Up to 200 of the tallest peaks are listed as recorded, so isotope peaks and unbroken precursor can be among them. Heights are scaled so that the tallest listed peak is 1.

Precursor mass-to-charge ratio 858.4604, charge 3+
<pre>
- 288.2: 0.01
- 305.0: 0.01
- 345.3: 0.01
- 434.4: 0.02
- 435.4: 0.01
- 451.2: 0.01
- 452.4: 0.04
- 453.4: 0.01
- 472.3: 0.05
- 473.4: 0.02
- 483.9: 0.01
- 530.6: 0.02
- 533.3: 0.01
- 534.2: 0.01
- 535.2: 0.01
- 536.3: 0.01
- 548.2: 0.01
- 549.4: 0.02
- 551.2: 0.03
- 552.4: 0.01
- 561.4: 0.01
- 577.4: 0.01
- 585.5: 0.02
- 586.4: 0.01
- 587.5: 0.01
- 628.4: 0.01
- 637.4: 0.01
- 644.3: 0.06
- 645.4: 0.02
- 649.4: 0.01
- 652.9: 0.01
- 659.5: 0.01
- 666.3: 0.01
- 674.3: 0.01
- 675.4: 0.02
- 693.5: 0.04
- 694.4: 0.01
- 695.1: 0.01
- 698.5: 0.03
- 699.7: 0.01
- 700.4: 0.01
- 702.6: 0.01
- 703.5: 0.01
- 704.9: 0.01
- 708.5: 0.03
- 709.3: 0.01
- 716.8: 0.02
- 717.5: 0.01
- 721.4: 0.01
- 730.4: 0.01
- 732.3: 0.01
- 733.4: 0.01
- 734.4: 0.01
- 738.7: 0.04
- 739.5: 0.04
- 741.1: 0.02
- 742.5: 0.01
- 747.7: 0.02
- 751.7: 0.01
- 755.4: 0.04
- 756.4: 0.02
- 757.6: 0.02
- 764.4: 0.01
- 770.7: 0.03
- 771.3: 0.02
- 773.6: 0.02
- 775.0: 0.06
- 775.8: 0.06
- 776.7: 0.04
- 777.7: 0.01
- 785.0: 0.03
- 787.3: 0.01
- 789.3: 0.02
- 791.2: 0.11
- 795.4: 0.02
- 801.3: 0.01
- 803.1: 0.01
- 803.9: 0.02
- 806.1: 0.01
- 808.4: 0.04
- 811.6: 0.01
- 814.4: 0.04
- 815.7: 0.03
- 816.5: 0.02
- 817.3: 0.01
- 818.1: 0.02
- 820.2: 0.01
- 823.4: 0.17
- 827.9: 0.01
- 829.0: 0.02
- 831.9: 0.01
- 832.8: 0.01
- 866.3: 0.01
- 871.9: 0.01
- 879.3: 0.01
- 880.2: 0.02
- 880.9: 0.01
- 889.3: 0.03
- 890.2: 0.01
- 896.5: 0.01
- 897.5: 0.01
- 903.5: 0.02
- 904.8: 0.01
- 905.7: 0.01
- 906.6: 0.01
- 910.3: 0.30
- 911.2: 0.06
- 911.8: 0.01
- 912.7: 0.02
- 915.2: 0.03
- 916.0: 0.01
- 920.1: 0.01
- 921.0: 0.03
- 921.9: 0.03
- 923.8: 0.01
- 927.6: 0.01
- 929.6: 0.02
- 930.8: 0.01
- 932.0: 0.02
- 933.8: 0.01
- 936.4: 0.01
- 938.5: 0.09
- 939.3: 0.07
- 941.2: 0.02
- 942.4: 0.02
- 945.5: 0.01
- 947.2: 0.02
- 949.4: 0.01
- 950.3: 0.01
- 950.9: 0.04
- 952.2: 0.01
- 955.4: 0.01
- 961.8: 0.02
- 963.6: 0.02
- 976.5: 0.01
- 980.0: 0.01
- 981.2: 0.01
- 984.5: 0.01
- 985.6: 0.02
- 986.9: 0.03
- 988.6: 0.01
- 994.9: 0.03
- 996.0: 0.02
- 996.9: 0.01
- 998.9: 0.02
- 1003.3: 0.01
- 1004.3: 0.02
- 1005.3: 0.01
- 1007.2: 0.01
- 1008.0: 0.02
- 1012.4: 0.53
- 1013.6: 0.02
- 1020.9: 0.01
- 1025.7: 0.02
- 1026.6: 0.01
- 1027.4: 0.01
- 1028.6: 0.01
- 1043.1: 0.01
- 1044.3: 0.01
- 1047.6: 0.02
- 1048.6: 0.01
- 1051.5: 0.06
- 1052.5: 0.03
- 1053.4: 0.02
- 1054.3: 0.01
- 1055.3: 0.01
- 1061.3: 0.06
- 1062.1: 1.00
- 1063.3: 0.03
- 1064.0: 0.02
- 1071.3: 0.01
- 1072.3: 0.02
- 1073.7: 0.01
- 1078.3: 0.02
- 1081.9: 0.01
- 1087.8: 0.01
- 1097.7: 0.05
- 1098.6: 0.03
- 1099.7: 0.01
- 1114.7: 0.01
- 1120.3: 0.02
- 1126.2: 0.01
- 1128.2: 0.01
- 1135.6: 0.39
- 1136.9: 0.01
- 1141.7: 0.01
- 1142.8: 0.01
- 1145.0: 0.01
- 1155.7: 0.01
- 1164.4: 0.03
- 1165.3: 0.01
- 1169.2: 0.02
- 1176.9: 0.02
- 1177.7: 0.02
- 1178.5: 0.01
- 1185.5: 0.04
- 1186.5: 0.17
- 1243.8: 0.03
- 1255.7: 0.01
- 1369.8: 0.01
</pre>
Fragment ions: 452.4 is y4, 698.5 is y6, 755.4 is y7, 1025.7 is y10, 994.9 is y18^2, 1164.4 is y21^2, 1097.7 is b9, 775.0 is b13^2, 910.3 is b16^2, 938.5 is b17^2, 1012.4 is b18^2, 791.2 is b21^3, 453.4 is y4 13C, 699.7 is y6 13C, 756.4 is y7 13C, 1026.6 is y10 13C, 1098.6 is b9 13C
Proposed peptide: DMPELERLLPVVRGNVGFVFTNA
Posterior probability: 99%
Calculated monoisotopic mass: 2572.3472 Da; Share of listed intensity explained: 23%; Cleavages seen: 9 of 22; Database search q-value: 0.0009; Protein: Large ribosomal subunit protein uL10 (rpp0, O74864); Organism: Schizosaccharomyces pombe; Order not shown by the fragments: D1-M2, P3-L5, E6-L9, P10-R13, G14-V16, F20-T21, N22-A23

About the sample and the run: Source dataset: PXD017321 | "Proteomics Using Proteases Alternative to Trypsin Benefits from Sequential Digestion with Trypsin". The sample material stems from Schizosaccharomyces pombe OY26. The sample: strain: oy26; material: whole cell lysate; extract: in-gel digest with AspN. Digestion of the proteins employed Asp-N. MS instrument: LTQ Orbitrap Elite | fragmentation: CID. Fragments were measured at unit resolution, so match them within 0.5 m/z.